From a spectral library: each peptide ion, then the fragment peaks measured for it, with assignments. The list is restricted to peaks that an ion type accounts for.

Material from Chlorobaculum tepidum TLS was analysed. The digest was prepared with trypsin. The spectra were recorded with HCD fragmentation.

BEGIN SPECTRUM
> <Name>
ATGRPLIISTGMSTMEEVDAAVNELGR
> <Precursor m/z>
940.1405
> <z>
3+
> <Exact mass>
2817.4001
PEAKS
183.149=6 internal-PL-CO
201.123=7 internal-IS
205.100=6 internal-TM-CO
211.144=6 internal-PL
215.103=5 internal-VD
215.114=7 y2-NH3
232.140=21 y2
233.095=7 internal-TM
241.082=5 internal-EE-H2O
244.092=11 internal-NE
258.108=7 internal-DAA
259.092=8 internal-EE
261.090=9 internal-ME
345.225=21 y3
357.176=7 internal-NEL
386.214=11 b4
390.134=8 internal-MEE
474.268=6 y4
525.309=16 b11-H2O++
588.310=32 y5
596.352=9 b6
599.833=6 b12++
681.441=15 a7
684.866=6 b14-H2O++
687.378=41 y6
709.435=31 b7
758.416=47 y7
794.524=14 a8
822.520=41 b8
829.453=71 y8
891.543=6 b9-H2O
909.551=12 b9
927.452=5 y9-NH3
944.479=100 y9
982.607=12 a10
1010.598=14 b10
1043.547=46 y10
1067.619=34 b11
1154.582=6 y11-H2O
1170.663=23 a12
1172.591=38 y11
1198.661=29 b12
1257.700=8 a13
1267.685=9 b13-H2O
1283.626=10 y12-H2O
1285.696=10 b13
1301.637=40 y12
1358.746=12 a14
1368.731=11 b14-H2O
1386.736=11 b14
1432.671=18 y13
1489.782=9 a15
1517.785=7 b15
1533.723=6 y14
1620.758=7 y15
END SPECTRUM
Certainty: confident